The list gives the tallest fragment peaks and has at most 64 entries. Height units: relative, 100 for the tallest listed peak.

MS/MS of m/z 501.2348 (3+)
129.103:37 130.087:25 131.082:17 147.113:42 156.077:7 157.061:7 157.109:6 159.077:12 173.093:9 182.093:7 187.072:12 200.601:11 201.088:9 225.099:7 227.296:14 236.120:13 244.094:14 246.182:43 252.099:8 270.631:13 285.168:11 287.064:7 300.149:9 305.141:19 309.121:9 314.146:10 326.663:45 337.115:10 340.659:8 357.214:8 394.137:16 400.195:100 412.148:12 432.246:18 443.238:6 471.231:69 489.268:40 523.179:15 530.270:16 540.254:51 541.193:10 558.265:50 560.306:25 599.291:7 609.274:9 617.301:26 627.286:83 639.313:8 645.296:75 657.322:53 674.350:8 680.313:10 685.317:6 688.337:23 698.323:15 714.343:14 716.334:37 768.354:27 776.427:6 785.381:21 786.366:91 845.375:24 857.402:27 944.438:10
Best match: RQDASSAEN[Ammonia-loss]AGGEVK, likely, 75% / other, long shot, 25%
Peaks accounted for: 129.103 is y1-H2O; 130.087 is y1-NH3; 131.082 is int AS-CO; 147.113 is y1; 159.077 is int AS; 173.093 is int AE-CO; 187.072 is int DA; 200.601 is b3^2; 201.088 is int AE; 236.120 is b4^2; 244.094 is int QD; 246.182 is y2; 270.631 is b5-H2O^2; 285.168 is b2; 314.146 is b6-H2O^2; 357.214 is y3-H2O; 400.195 is b3; 432.246 is y4; 443.238 is a4; 471.231 is b4; 489.268 is y5; 530.270 is a5; 540.254 is b5-H2O; 558.265 is b5; 560.306 is y6; 609.274 is y13^2; 617.301 is a6; 627.286 is b6-H2O; 639.313 is y7-H2O; 645.296 is b6; 657.322 is y7; 688.337 is a7; 698.323 is b7-H2O; 716.334 is b7; 768.354 is y8-H2O; 786.366 is y8; 845.375 is b8; 857.402 is y9; 944.438 is y10

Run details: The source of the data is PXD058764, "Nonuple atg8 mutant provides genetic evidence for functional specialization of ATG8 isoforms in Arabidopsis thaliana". In terms of species, the sample is from Arabidopsis thaliana. Proteins were proteolysed with trypsin. Spectra were acquired by HCD fragmentation; the instrument was Orbitrap Exploris 480.